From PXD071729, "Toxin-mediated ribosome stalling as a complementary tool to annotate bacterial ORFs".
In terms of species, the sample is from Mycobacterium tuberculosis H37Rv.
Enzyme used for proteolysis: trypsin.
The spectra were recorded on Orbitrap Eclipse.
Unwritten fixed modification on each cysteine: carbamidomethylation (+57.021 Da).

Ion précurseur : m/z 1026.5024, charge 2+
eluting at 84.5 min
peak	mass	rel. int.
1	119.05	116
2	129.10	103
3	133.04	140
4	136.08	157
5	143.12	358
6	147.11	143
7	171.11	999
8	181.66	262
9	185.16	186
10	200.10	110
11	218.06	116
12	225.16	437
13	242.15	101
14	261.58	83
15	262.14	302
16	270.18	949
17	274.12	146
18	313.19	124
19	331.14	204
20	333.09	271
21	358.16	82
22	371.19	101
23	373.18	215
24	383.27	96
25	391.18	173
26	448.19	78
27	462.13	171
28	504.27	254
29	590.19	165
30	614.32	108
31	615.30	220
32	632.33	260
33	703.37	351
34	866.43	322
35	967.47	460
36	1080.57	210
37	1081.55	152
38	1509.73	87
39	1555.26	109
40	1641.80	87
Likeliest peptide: VAVICGDEQLTYAQLEDK
How sure: firm
Modifications: only the fixed ones; Chemical formula: C88H142N22O32S; Calculated mass: 2050.9881 Da; Explained intensity: 80%; Backbone bonds with an ion: 12 of 17; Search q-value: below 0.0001; Protein's organism: Mycobacterium tuberculosis; Neutral mass: 2050.990 Da; Order not shown by the fragments: V1-A2, C5-Q9
Interpreted peaks: 129.10 -> y1-H2O; 133.04 -> immonium C(cam); 136.08 -> immonium Y; 143.12 -> a2; 147.11 -> y1; 171.11 -> b2; 200.10 -> int AQ; 218.06 -> int CG; 242.15 -> int QL; 262.14 -> y2; 270.18 -> b3; 274.12 -> int IC; 313.19 -> int AQL; 331.14 -> int ICG; 333.09 -> int CGD; 371.19 -> int EQL; 373.18 -> y3-H2O; 383.27 -> b4; 391.18 -> y3; 462.13 -> int CGDE; 504.27 -> y4; 614.32 -> y5-H2O; 615.30 -> y5-NH3; 632.33 -> y5; 703.37 -> y6; 866.43 -> y7; 967.47 -> y8; 1080.57 -> y9